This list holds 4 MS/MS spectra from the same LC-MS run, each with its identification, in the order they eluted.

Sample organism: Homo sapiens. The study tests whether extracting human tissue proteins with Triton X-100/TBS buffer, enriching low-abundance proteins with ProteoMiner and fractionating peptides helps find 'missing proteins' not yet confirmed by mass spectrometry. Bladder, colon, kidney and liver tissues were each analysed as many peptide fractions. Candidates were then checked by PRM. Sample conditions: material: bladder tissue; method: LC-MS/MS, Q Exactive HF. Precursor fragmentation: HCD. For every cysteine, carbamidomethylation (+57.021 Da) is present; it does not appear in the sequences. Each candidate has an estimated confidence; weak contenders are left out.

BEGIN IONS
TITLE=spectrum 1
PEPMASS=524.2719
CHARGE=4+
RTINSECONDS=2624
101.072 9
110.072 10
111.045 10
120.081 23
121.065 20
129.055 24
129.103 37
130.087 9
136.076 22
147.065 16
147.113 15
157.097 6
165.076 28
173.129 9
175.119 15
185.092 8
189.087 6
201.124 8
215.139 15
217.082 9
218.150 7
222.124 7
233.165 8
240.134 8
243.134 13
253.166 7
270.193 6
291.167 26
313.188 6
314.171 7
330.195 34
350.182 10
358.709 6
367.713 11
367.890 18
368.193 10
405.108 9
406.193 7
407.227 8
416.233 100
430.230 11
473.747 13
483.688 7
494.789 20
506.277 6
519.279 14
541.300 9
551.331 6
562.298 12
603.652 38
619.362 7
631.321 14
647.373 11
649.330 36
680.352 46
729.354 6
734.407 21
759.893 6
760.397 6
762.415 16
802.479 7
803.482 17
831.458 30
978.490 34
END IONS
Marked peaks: y1 at 147.113, y3 at 291.167, y4 at 406.193, y5 at 519.279, y6 at 647.373, y7 at 734.407, y8 at 831.458, y8^2+ at 416.233, y9^2+ at 473.747, y16^3+ at 603.652, b5^3+ at 240.134, y1-H2O at 129.103, y1-NH3 at 130.087, y8-H2O^2+ at 407.227, int(PSK) at 313.188, int(PSKLD) at 541.300, int(IRYE) at 562.298, imm(Y) at 136.076
Possible identities:
1. [Acetyl]-DKIRYESLTDPSKLDSGK (99%)

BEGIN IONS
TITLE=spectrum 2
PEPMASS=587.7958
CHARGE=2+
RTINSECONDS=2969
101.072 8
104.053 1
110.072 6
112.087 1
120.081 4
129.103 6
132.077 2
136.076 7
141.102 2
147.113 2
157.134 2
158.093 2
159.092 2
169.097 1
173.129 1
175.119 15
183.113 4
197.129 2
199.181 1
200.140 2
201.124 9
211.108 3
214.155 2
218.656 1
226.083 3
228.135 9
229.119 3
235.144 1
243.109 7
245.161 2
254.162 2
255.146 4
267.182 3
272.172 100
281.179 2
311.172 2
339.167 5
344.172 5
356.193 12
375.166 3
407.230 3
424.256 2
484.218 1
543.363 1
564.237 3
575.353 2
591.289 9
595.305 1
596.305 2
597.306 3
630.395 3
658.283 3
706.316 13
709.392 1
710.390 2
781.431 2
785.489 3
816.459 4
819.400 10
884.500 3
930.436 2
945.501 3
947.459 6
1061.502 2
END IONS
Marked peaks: y1 at 175.119, y2 at 272.172, y5 at 591.289, y6 at 706.316, y7 at 819.400, y8 at 947.459, y9 at 1061.502, b2 at 228.135, b3 at 356.193, y1-NH3 at 158.093, y2-H2O at 254.162, y2-NH3 at 255.146, y8-NH3 at 930.436, b2-NH3 at 211.108, b3-NH3 at 339.167, a2 at 200.140, int(LD-CO) at 201.124, int(LD) at 229.119, int(NQ) at 243.109, imm(Q) at 101.072, imm(R-NH3) at 112.087, imm(F) at 120.081
Possible identities:
1. INQLDGFDPR (99%)

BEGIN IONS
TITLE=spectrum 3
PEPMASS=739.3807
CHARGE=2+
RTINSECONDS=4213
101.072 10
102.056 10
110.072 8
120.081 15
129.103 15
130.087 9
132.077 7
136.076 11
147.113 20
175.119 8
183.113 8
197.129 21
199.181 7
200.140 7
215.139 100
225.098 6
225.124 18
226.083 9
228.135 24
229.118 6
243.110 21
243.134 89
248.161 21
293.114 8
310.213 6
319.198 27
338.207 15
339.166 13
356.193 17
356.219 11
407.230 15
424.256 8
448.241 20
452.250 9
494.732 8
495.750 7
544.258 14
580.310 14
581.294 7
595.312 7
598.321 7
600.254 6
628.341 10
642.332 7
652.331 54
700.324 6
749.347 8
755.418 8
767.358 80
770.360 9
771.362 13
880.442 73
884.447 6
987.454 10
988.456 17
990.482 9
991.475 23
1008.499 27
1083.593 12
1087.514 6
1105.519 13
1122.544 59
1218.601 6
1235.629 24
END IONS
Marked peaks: y1 at 147.113, y2 at 248.161, y3 at 319.198, y4 at 448.241, y5 at 595.312, y6 at 652.331, y7 at 767.358, y8 at 880.442, y9 at 1008.499, y10 at 1122.544, y11 at 1235.629, b2 at 243.134, b3 at 356.219, b5 at 598.321, y1-H2O at 129.103, y1-NH3 at 130.087, y7-H2O at 749.347, y9-H2O at 990.482, y9-NH3 at 991.475, y9-H2O^2+ at 495.750, y10-NH3 at 1105.519, y11-NH3 at 1218.601, b2-H2O at 225.124, b3-H2O at 338.207, b4-H2O at 452.250, b5-H2O at 580.310, b5-NH3 at 581.294, a1 at 102.056, a2 at 215.139, int(LN-CO) at 200.140, int(LN) at 228.135, int(LD) at 229.118, int(NQ) at 243.110, int(LNQ) at 356.193, imm(Q) at 101.072, imm(F) at 120.081
Possible identities:
1. ELLNQLDGFEATK (99%)

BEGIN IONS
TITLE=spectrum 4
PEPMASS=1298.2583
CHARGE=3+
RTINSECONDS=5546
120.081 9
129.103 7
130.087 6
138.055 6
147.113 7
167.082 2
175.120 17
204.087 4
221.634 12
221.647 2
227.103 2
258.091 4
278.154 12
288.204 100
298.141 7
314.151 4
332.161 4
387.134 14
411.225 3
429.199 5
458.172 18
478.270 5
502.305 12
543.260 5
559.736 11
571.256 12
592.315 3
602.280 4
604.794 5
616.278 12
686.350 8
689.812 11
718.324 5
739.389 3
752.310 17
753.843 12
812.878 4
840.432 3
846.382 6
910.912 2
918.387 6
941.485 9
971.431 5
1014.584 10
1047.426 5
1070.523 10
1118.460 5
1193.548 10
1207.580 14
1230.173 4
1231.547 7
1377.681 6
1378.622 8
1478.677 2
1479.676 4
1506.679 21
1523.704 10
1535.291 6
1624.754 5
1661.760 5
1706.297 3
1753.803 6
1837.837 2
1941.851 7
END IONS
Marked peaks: y1 at 147.113, y2 at 278.154, y4 at 478.270, y5 at 592.315, y6 at 739.389, y7 at 840.432, y8 at 941.485, y9 at 1070.523, y10 at 1207.580, y12 at 1377.681, y14 at 1624.754, y14^2+ at 812.878, y15 at 1753.803, y17 at 1941.851, y17^2+ at 971.431, y1-H2O at 129.103, y1-NH3 at 130.087, int(PEA) at 298.141, int(CPE) at 387.134, int(PEAL) at 411.225, int(CPEA) at 458.172, int(PEALFQ) at 686.350, imm(F) at 120.081
Possible identities:
1. ERFRCPEALFQPCFLGMESCGIHETTFNSIMK (90%)